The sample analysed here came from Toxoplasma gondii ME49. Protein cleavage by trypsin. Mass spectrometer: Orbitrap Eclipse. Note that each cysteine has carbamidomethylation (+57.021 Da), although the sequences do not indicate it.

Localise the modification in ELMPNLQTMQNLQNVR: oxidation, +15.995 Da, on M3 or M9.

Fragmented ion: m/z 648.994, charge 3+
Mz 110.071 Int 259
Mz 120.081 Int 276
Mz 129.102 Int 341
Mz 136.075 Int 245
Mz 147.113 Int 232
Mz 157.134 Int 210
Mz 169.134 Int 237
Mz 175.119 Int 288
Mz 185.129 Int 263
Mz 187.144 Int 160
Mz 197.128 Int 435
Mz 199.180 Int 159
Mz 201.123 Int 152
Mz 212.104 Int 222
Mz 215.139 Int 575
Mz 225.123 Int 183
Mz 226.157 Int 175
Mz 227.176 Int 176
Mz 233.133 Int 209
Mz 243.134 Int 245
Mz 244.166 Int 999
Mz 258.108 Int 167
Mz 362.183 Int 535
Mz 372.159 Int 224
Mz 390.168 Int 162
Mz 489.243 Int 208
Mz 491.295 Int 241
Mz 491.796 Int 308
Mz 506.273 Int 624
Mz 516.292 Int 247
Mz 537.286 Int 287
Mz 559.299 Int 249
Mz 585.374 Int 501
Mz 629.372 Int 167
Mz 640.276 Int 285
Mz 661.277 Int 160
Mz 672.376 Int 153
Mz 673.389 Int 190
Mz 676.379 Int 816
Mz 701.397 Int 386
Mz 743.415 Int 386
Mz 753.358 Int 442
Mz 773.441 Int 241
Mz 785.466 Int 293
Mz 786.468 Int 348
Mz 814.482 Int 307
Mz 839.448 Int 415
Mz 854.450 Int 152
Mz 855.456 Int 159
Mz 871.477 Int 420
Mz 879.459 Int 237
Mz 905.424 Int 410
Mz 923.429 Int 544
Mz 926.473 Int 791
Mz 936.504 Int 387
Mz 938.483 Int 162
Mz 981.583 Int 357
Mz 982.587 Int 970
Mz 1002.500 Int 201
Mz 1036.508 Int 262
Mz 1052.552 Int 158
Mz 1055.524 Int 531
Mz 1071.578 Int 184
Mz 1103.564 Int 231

M3 fits b3 at 390.168, y8 at 1002.500 and y9 at 1103.564; the alternative, M9, fails to. Modified at M3: ELM(+15.99)PNLQTMQNLQNVR.

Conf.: 99%
Interpreted peaks:
175.119  y1
215.139  a2
225.123  b2-H2O
243.134  b2
372.159  b3-H2O
390.168  b3
516.292  y4
629.372  y5
743.415  y6
854.450  y7-NH3
855.456  y7-NH3 iso1
871.477  y7
879.459  b8-CH4SO
1002.500  y8
1103.564  y9